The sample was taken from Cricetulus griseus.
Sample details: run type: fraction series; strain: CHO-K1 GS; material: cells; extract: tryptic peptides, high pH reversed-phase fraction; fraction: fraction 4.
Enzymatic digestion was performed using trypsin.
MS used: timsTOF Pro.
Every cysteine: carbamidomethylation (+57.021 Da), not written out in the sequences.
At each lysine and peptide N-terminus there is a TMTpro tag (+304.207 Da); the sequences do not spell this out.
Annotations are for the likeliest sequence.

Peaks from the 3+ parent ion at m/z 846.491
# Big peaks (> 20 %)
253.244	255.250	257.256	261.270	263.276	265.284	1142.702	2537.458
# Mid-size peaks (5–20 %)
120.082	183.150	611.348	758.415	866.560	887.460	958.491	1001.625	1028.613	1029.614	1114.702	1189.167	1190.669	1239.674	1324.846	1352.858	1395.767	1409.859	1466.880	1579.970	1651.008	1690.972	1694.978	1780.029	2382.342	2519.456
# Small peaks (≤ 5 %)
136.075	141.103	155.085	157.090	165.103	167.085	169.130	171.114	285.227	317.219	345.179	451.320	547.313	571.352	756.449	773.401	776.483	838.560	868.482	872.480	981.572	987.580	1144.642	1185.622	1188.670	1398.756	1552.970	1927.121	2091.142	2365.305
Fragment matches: 451.320 (y1 +K), 611.348 (y2 +C), 758.415 (y3 +F), 887.460 (y4 +E), 958.491 (y5 +A), 1185.622 (y8 +GGL), 1395.767 (y10 +PI), 866.560 (b2 +KE), 1029.614 (b3 +Y), 1142.702 (b4 +L), 1352.858 (b6 +PI), 1409.859 (b7 +G), 1466.880 (b8 +G), 1579.970 (b9 +L), 1651.008 (b10 +A), 1780.029 (b11 +E), 1927.121 (b12 +F), 838.560 (a2), 1001.625 (a3), 1114.702 (a4), 1324.846 (a6), 2537.458 (precursor), 120.082 (immonium F), 136.075 (immonium Y)
Ranked matches:
1. KEYLPIGGLAEFCK: very strong, 99%
Modifications: only the fixed ones; Explained intensity: 31%; Cleavages seen: 11 of 13; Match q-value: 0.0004; Peptide ends: one end was not made by the enzyme